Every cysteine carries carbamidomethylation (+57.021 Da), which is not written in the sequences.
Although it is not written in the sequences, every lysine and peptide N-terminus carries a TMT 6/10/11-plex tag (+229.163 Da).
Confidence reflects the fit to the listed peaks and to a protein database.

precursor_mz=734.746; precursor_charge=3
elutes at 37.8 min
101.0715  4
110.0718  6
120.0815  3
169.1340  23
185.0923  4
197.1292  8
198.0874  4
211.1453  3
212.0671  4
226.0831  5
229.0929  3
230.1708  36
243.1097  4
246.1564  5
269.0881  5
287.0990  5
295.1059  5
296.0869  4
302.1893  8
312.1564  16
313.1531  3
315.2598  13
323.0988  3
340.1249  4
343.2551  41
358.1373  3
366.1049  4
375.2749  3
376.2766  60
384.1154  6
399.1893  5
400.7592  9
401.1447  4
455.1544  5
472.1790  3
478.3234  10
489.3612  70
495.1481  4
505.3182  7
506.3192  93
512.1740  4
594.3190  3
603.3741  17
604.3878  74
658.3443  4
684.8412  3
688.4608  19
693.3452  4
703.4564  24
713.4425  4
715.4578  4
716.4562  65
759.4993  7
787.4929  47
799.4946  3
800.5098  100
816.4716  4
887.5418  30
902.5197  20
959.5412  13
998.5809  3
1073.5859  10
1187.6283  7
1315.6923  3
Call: LYPIAN(+0.98)GNNQSPVDIK (0.99)
PTMs: deamidation on N6
Formula: C93[13C]8H162N22[15N]2O30
Theoretical neutral mass: 2201.2098 Da
Explained intensity: 88%
Protein match: Carbonic anhydrase 1 (CA1, P00915)
Residues: 20-35
Measured neutral mass: 2201.216 Da
Identified fragments: {"101.07": "imm Q", "169.13": "internal-PV-CO", "185.09": "internal-SP", "197.13": "internal-PV", "211.15": "internal-PI", "229.09": "internal-NN", "230.17": "tag ion", "243.11": "internal-NQ", "287.10": "internal-N(+0.98)GN", "312.16": "internal-PVD", "313.15": "internal-QSP", "315.26": "a1", "343.26": "b1", "358.14": "internal-AN(+0.98)GN", "376.28": "y1", "399.19": "internal-SPVD", "400.76": "y5++", "401.14": "internal-N(+0.98)GNN", "478.32": "a2", "489.36": "y2", "506.32": "b2", "603.37": "b3", "604.39": "y3", "688.46": "a4", "703.46": "y4", "716.46": "b4", "759.50": "a5", "787.49": "b5", "800.51": "y5", "887.54": "y6", "902.52": "b6", "959.54": "b7", "998.58": "y7-NH3", "1073.59": "b8", "1187.63": "b9", "1315.69": "b10"}

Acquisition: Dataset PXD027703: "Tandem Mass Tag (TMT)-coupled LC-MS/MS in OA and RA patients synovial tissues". The biological material was derived from Homo sapiens. Sample conditions: run type: fraction series; material: synovial tissue; mixed groups: rheumatoid arthritis pools and osteoarthritis pools; extract: high pH reversed-phase peptide fraction. Digested with trypsin. Instrument = Q Exactive; fragmentation = HCD.